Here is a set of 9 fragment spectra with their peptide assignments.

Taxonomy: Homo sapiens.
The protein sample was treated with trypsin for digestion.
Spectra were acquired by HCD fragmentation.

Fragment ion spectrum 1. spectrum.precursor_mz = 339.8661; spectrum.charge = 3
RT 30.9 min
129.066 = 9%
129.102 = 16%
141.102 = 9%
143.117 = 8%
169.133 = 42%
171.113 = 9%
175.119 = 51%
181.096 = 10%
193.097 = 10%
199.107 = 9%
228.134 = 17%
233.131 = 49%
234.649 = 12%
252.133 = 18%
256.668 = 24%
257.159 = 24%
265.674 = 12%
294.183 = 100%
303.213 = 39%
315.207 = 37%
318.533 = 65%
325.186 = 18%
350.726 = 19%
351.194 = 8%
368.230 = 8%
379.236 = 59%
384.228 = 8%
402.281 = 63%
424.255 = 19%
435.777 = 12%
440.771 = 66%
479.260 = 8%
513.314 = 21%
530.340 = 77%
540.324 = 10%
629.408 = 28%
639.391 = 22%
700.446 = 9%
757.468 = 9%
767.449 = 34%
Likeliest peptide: M[Oxidation]LGAVQVKR (prob. 99%)
Source protein: Syntaxin-binding protein 6 (STXBP6, Q8NFX7) | Organism: Homo sapiens | Residues the ladder does not order: none
Assigned peaks: 129.066 -> int GA, 143.117 -> int LG-CO, 171.113 -> int LG, 175.119 -> y1, 228.134 -> int VQ, 233.131 -> a2, 257.159 -> y4-NH3++, 265.674 -> y4++, 303.213 -> y2, 315.207 -> y5++, 318.533 -> parent-CH4SO+++, 325.186 -> b4-CH4SO, 350.726 -> y6++, 379.236 -> y7++, 402.281 -> y3, 424.255 -> b5-CH4SO, 435.777 -> y8++, 513.314 -> y4-NH3, 530.340 -> y4, 629.408 -> y5, 700.446 -> y6, 757.468 -> y7

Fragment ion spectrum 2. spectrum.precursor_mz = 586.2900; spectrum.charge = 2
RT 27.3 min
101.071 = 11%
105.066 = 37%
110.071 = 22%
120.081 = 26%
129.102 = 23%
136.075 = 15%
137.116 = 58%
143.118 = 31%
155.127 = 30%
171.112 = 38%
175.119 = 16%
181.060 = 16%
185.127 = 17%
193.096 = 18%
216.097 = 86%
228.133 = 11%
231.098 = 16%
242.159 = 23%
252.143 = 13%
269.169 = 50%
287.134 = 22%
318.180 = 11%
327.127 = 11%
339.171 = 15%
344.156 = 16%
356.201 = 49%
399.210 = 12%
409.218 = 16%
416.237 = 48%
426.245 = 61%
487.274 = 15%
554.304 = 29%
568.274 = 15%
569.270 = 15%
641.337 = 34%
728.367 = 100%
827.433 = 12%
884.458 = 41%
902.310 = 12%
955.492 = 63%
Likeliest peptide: SQAGVSSGAPPGR as its M+1 isotope (prob. 90%)
Source protein: Nuclear mitotic apparatus protein 1 (NUMA1, Q14980) | Organism: Homo sapiens | Residues the ladder does not order: S1-Q2, G8-A9, P10-G12
Assigned peaks: 101.071 -> imm(Q), 175.119 -> y1, 216.097 -> b2, 228.133 -> int AGV, 287.134 -> b3, 327.127 -> b4-NH3, 344.156 -> b4, 409.218 -> y4-NH3, 426.245 -> y4, 554.304 -> y6, 641.337 -> y7, 728.367 -> y8, 827.433 -> y9, 884.458 -> y10, 955.492 -> y11

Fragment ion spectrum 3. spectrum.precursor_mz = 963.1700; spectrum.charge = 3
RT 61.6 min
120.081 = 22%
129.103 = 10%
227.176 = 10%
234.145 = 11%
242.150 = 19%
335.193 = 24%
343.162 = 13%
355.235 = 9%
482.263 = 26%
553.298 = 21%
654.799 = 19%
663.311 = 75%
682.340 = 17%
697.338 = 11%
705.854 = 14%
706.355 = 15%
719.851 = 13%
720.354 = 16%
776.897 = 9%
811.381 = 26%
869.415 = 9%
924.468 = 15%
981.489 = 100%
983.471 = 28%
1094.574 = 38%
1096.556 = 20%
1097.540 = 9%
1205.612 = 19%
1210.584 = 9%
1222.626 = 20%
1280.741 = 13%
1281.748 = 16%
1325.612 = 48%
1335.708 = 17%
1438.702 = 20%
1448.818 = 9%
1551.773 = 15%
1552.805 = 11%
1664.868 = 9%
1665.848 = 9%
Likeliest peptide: FSISRDYNLNDILLQLGIEEAFTSK as its M+1 isotope (prob. 90%)
Source protein: Alpha-1-antichymotrypsin (SERPINA3, P01011) | Organism: Homo sapiens | Residues the ladder does not order: F1-D6, S24-K25
Assigned peaks: 120.081 -> imm(F), 129.103 -> y1-H2O, 227.176 -> int IL, 234.145 -> y2, 242.150 -> int LQ, 335.193 -> y3, 343.162 -> int LND, 355.235 -> int LLQ, 482.263 -> y4, 553.298 -> y5, 654.799 -> b11-NH3++, 663.311 -> b11++, 682.340 -> y6, 706.355 -> b6, 719.851 -> b12++, 720.354 -> b12++ 13C, 811.381 -> y7, 869.415 -> b7, 924.468 -> y8, 981.489 -> y9, 983.471 -> b8, 1094.574 -> y10, 1096.556 -> b9, 1205.612 -> y11-NH3, 1210.584 -> b10, 1222.626 -> y11, 1325.612 -> b11, 1335.708 -> y12, 1438.702 -> b12, 1448.818 -> y13, 1551.773 -> b13, 1664.868 -> b14

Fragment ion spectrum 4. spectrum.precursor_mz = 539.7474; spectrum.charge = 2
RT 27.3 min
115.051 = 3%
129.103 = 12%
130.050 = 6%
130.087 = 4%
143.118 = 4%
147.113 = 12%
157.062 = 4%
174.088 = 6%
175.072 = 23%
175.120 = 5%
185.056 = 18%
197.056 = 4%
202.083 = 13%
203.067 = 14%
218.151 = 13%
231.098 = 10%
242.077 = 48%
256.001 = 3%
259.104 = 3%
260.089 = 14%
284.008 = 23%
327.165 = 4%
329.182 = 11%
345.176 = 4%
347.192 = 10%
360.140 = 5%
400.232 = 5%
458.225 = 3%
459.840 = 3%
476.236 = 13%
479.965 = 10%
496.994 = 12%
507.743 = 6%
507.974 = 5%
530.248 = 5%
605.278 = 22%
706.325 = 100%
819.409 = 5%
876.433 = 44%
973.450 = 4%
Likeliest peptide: N[Deamidated]SGLTEEEAK (prob. 99%)
Source protein: Complement component C6 (C6, P13671) | Organism: Homo sapiens | Residues the ladder does not order: N1-S2
Assigned peaks: 129.103 -> y1-H2O, 130.087 -> y1-NH3, 147.113 -> y1, 175.072 -> a2, 185.056 -> b2-H2O, 203.067 -> b2, 218.151 -> y2, 231.098 -> int TE, 242.077 -> b3-H2O, 260.089 -> b3, 329.182 -> y3-H2O, 347.192 -> y3, 360.140 -> int TEE, 458.225 -> y4-H2O, 476.236 -> y4, 605.278 -> y5, 706.325 -> y6, 819.409 -> y7, 876.433 -> y8

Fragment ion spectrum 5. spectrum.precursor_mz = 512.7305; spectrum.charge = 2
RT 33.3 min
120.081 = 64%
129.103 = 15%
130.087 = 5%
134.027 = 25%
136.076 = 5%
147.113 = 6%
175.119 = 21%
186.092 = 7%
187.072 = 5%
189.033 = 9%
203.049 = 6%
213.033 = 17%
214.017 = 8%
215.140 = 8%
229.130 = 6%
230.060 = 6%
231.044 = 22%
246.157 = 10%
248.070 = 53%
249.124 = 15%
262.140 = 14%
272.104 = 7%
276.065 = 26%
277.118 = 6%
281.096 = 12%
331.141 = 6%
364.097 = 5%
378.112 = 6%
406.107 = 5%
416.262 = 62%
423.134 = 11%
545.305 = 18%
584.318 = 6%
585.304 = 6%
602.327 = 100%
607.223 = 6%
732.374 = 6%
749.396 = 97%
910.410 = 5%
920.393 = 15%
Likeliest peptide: N[Deamidated]C[Carbamidomethyl]FGEGLAR (prob. 99%)
Residues the ladder does not order: N1-C2, G6-L7
Assigned peaks: 120.081 -> imm(F), 175.119 -> y1, 187.072 -> int GE, 229.130 -> y2-NH3, 246.157 -> y2, 248.070 -> a2, 276.065 -> b2, 406.107 -> b3-NH3, 416.262 -> y4, 423.134 -> b3, 545.305 -> y5, 584.318 -> y6-H2O, 585.304 -> y6-NH3, 602.327 -> y6, 732.374 -> y7-NH3, 749.396 -> y7

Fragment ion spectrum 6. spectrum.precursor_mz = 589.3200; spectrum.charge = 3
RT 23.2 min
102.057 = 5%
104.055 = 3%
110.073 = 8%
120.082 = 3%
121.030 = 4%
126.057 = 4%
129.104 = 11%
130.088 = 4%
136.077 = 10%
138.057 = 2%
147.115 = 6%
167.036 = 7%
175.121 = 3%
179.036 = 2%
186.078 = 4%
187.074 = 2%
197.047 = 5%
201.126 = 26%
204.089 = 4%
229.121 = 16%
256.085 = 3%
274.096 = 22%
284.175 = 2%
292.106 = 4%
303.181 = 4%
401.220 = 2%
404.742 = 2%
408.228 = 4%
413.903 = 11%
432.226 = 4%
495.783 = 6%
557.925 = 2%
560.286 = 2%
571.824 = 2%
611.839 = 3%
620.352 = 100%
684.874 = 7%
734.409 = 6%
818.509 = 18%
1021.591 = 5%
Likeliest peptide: [Acetyl]-QKVEPLRAELQEGAR (prob. 99%)
Source protein: Apolipoprotein A-I (APOA1, P02647) | Organism: Homo sapiens | Residues the ladder does not order: Q1-K2, L6-L10, G13-A14
Assigned peaks: 102.057 -> imm(E), 175.121 -> y1, 303.181 -> y3, 432.226 -> y4, 560.286 -> y5, 571.824 -> y10++, 611.839 -> y11-NH3++, 620.352 -> y11++, 684.874 -> y12++, 734.409 -> y13++

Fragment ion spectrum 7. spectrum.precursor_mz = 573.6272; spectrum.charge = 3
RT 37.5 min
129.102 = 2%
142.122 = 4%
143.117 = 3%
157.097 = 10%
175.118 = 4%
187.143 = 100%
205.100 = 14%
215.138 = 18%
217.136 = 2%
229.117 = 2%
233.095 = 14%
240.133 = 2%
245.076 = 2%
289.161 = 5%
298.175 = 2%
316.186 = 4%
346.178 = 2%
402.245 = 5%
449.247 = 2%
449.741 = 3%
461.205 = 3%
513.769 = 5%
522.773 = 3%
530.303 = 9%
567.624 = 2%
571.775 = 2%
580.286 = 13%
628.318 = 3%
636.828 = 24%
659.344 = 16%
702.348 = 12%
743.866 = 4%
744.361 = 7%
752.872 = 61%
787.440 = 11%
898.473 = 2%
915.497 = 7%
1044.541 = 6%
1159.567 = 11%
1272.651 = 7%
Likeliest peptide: TITMLDEQKEQLNR (prob. 99%)
Source protein: Synaptosomal-associated protein 23 (SNAP23, O00161) | Organism: Homo sapiens | Residues the ladder does not order: T1-I2
Assigned peaks: 175.118 -> y1, 187.143 -> a2, 205.100 -> int TM-CO, 215.138 -> b2, 229.117 -> int LD, 233.095 -> int TM, 245.076 -> int DE, 289.161 -> y2, 298.175 -> b3-H2O, 316.186 -> b3, 346.178 -> int ITM, 402.245 -> y3, 449.247 -> y7-H2O++, 449.741 -> y7-NH3++, 461.205 -> int TMLD, 513.769 -> y8-H2O++, 522.773 -> y8++, 530.303 -> y4, 567.624 -> parent-H2O+++, 571.775 -> y9-NH3++, 580.286 -> y9++, 628.318 -> y10-NH3++, 636.828 -> y10++, 659.344 -> y5, 702.348 -> y11++, 743.866 -> y12-H2O++, 744.361 -> y12-NH3++, 752.872 -> y12++, 787.440 -> y6, 898.473 -> y7-NH3, 915.497 -> y7, 1044.541 -> y8, 1159.567 -> y9, 1272.651 -> y10

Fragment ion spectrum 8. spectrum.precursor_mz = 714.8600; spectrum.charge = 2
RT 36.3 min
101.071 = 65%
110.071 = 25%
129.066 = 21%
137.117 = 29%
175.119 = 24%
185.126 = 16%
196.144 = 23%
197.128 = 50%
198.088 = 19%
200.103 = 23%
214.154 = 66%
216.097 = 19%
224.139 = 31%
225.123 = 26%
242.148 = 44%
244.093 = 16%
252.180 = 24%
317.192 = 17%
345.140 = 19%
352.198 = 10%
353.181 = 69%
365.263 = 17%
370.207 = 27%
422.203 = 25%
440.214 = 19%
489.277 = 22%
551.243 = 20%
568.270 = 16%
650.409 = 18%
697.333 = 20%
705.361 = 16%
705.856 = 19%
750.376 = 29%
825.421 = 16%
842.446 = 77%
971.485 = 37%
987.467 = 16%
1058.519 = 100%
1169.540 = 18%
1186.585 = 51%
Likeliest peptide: QLQSEQPQTAAAR as its M+1 isotope (prob. 90%)
Source protein: V-type proton ATPase subunit H (ATP6V1H, Q9UI12) | Organism: Homo sapiens | Residues the ladder does not order: Q1-L2, Q6-Q8, T9-A10
Assigned peaks: 101.071 -> a1, 175.119 -> y1, 198.088 -> int QS-H2O, 214.154 -> a2, 216.097 -> int QS, 224.139 -> b2-H2O, 225.123 -> b2-NH3, 242.148 -> b2, 317.192 -> y3, 345.140 -> int QSE, 352.198 -> b3-H2O, 353.181 -> b3-NH3, 370.207 -> b3, 440.214 -> b4-NH3, 489.277 -> y5, 568.270 -> b5-H2O, 705.361 -> parent-H2O++, 705.856 -> parent-NH3++, 825.421 -> y8-NH3, 842.446 -> y8, 971.485 -> y9, 1058.519 -> y10, 1169.540 -> y11-NH3, 1186.585 -> y11

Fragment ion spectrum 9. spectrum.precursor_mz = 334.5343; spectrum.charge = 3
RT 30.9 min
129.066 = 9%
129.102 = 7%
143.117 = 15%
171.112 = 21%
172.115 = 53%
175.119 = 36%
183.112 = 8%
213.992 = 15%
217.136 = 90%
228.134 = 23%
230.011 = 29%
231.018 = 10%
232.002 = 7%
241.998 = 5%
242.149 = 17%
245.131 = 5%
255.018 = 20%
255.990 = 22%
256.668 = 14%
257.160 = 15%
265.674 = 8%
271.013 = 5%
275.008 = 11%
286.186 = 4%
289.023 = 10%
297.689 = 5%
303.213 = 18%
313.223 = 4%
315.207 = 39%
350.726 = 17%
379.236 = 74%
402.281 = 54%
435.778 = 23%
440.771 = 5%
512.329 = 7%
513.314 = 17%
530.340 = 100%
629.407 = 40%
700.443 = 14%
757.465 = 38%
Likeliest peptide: MLGAVQVKR (prob. 99%)
Source protein: Syntaxin-binding protein 6 (STXBP6, Q8NFX7) | Organism: Homo sapiens | Residues the ladder does not order: none
Assigned peaks: 129.066 -> int GA, 143.117 -> int LG-CO, 171.112 -> int LG, 175.119 -> y1, 217.136 -> a2, 228.134 -> int VQ, 242.149 -> int LGA, 245.131 -> b2, 257.160 -> y4-NH3++, 265.674 -> y4++, 286.186 -> y2-NH3, 303.213 -> y2, 315.207 -> y5++, 350.726 -> y6++, 379.236 -> y7++, 402.281 -> y3, 435.778 -> y8++, 512.329 -> y4-H2O, 513.314 -> y4-NH3, 530.340 -> y4, 629.407 -> y5, 700.443 -> y6, 757.465 -> y7